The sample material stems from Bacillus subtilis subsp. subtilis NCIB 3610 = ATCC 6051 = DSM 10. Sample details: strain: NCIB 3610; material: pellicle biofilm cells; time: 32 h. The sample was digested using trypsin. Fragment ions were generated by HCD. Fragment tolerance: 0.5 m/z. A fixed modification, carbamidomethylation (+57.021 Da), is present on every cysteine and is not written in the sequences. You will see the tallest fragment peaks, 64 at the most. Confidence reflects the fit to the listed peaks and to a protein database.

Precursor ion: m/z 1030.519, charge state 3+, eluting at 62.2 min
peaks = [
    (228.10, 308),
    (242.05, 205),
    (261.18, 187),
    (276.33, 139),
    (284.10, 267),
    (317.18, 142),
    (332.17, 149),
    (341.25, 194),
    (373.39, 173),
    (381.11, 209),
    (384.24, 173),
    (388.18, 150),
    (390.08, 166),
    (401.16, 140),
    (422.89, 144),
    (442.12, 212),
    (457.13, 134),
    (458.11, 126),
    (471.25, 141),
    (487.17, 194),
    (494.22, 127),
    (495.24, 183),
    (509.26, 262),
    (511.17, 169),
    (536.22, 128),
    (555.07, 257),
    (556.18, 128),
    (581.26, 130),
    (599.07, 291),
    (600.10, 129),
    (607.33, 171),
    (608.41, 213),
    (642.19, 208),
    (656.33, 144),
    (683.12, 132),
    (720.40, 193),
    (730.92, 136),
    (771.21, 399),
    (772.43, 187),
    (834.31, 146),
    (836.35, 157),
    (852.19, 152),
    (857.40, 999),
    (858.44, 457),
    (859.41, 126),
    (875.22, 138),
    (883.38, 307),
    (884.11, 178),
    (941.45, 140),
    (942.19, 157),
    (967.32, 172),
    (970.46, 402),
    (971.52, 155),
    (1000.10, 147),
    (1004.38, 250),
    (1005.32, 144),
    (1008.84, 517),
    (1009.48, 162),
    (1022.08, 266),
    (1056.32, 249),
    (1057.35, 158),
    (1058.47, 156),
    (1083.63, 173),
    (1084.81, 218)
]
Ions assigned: [(857.40, "y7"), (858.44, "y7 iso1"), (970.46, "y8"), (883.38, "b15++"), (642.19, "b5"), (720.40, "b12++"), (1083.63, "y9"), (967.32, "b8"), (511.17, "b4"), (971.52, "y8 iso1"), (852.19, "b7"), (388.18, "y3-NH3"), (834.31, "b7-H2O or b14++"), (656.33, "b11++"), (276.33, "y2")]
Peptide matches: {"[Gln->pyro-Glu]-QDFHMPIDSEQQINVIQIIPNQLETR": 0.99}
Cleavages seen: 11 of 25; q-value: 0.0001; From protein: Adenine deaminase (adeC, P39761); Position in protein: 383-408; Species: Bacillus subtilis; Measured neutral mass: 3088.535 Da